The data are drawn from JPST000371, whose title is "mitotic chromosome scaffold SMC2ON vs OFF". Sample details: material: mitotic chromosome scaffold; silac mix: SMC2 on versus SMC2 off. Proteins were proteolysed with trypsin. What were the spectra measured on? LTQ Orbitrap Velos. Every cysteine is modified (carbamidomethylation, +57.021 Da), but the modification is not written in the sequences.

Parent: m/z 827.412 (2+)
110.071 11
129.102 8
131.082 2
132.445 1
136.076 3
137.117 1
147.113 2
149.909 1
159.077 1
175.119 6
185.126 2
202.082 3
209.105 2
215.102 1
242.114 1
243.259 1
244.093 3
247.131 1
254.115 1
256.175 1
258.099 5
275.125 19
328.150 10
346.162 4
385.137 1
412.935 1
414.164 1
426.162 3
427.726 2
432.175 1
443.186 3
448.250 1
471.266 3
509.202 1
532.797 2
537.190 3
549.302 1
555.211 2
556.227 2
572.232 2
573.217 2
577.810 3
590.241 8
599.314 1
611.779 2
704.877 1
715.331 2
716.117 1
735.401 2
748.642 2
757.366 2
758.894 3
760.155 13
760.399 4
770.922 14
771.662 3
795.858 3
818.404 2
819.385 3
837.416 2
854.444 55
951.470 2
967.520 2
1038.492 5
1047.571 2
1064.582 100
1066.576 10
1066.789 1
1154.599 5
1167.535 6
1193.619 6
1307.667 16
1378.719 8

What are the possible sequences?
ASTSNEPLPSAQTNTK[Label:13C(6)15N(2)] [0.99]

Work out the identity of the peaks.
  256.175 y2
  471.266 y4
  599.314 y5
  854.444 y8
  427.726 y8²⁺
  967.520 y9
  1064.582 y10
  532.797 y10²⁺
  1193.619 y11
  1307.667 y12
  159.077 b2
  590.241 b6
  137.117 y1-H2O
  837.416 y8-NH3
  242.114 b3-H2O
  443.186 b5-H2O
  572.232 b6-H2O
  573.217 b6-NH3
  131.082 a2
  818.404 precursor-H2O²⁺
  202.082 int SN
  244.093 int NE
  432.175 int TSNE